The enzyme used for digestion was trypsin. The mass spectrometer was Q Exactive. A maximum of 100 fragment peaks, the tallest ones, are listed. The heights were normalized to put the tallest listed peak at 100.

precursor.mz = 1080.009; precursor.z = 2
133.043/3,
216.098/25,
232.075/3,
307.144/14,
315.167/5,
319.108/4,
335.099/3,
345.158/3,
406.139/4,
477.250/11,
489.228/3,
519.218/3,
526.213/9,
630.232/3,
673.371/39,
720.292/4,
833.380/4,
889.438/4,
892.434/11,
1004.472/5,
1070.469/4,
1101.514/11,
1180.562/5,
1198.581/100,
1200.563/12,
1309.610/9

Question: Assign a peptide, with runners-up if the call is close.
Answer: SQVSSC(+57.02)ALQPPDSEPVGIC(+57.02)K (confidence 99%)

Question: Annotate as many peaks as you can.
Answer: immonium C(cam) (133.043) | b2 (216.098) | internal C(+57.02)A (232.075) | y2 (307.144) | b3 (315.167) | internal SC(+57.02)A (319.108) | internal SSC(+57.02) (335.099) | internal C(+57.02)AL (345.158) | internal SSC(+57.02)A (406.139) | y4 (477.250) | b5 (489.228) | internal PPDSE (526.213) | y6 (673.371) | b7 (720.292) | b8 (833.380) | y8 (889.438) | y9 (1004.472) | y10 (1101.514) | y11-H2O (1180.562) | y11 (1198.581) | y12-NH3 (1309.610)

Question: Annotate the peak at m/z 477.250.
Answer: That's y4 at m/z 477.250, in other words the last 4 residues (GICK), charge 1+.

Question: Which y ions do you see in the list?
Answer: y2, y4, y6, y8, y9, y10 and y11.

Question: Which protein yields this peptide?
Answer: Fetuin B (FETUB, A0A8C0NZ33), residues 218 to 237.